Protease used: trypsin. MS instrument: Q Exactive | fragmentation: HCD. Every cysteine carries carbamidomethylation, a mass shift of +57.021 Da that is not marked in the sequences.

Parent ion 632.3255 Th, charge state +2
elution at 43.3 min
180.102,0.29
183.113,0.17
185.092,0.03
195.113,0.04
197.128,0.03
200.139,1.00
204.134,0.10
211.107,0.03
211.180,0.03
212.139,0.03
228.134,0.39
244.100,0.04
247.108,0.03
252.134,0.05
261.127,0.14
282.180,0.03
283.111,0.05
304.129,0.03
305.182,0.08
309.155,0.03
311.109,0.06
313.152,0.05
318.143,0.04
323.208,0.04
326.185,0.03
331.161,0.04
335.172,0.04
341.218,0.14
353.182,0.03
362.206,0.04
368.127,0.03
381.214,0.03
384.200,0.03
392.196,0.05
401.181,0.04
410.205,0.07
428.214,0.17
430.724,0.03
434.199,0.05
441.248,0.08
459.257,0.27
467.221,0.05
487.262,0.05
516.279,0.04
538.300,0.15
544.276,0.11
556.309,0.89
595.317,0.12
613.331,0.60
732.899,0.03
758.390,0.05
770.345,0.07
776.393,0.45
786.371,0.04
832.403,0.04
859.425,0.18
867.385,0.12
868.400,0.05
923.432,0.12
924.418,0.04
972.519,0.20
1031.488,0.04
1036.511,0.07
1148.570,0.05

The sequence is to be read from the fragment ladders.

Precursor m/z 632.3255, charge 2+, neutral mass 1262.636 Da.

With water plus a proton (19.018) as the starting point, the y ladder from the C-terminus reads:
y2 204.134: +185.116 = a gap that may be G + K (this step gives no order)
y3 305.182: +101.048 = T
y4 362.206: +57.024 = G
y5 459.257: +97.051 = P
y6 556.309: +97.052 = P
y7 613.331: +57.022 = G
y8 776.393: +163.062 = Y
y9 923.432: +147.039 = M(+15.99)
y10 1036.511: +113.079 = L/I
Last y ion to whole peptide (MH+): 227.13 = a gap that may be A + R, or L/I + N, or Q + V (this step gives no order)

Starting from a proton (1.007), the b series reads from the N-terminus:
b2 228.134: +227.127 = a gap that may be A + R, or L/I + N, or Q + V (this step gives no order)
b3 341.218: +113.084 = L/I

Sequence with mass gaps: [gap 227.127]LM[Oxidation]YGPPGT[gap 185.116]. L = Leu or Ile.

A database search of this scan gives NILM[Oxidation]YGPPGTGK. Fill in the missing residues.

227.127: NI, 227.127 by calculation
185.116: GK, 185.116 by calculation
Peptide mass: 1262.633 Da (calculated).

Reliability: 99%
Ion assignments:
195.113	int PP
200.139	a2
204.134	y2
211.107	b2-NH3
228.134	b2
252.134	int GPP
261.127	int LM[Oxidation]
305.182	y3
309.155	int GPPG
313.152	int PGTG
318.143	int YGP
323.208	b3-H2O
341.218	b3
353.182	int PPGT
362.206	y4
368.127	int M[Oxidation]YG
410.205	int PPGTG
441.248	y5-H2O
459.257	y5
538.300	y6-H2O
556.309	y6
595.317	y7-H2O
613.331	y7
758.390	y8-H2O
776.393	y8
859.425	y9-CH4SO
923.432	y9
972.519	y10-CH4SO
1036.511	y10